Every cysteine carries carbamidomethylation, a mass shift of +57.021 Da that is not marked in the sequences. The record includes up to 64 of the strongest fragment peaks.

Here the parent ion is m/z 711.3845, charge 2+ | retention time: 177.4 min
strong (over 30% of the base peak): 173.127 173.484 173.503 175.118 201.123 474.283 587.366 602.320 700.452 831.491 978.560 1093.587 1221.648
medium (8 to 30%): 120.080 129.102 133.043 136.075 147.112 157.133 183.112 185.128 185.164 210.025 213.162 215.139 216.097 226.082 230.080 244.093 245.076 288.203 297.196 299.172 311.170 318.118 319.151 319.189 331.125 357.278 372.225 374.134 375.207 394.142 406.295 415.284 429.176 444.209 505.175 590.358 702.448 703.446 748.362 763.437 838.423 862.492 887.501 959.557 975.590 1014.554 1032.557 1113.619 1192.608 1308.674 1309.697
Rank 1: LSQDFMILWLR [near certain, 99%]
Chemical formula: C67H104N16O16S; Calculated monoisotopic mass: 1420.7537 Da; Precursor error: +0.5 ppm; Share of listed intensity explained: 56%; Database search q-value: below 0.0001
Peaks accounted for: imm F 120.080, a(2) 173.127, y(1) 175.118, b(2)-18 183.112, b(2) 201.123, int. SQ 216.097, int. QD 244.093, y(2) 288.203, b(3)-18 311.170, int. SQD 331.125, int. DFM 394.142, b(4) 444.209, y(3) 474.283, y(4) 587.366, y(9)-18^2 602.320, y(5) 700.452, y(6) 831.491, y(7) 978.560, y(8) 1093.587, y(9) 1221.648, y(10) 1308.674

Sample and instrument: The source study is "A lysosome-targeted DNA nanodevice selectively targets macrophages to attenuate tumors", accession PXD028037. Sample organism: Mus musculus. The digesting enzyme was trypsin. Instrument: Orbitrap Fusion Lumos, HCD.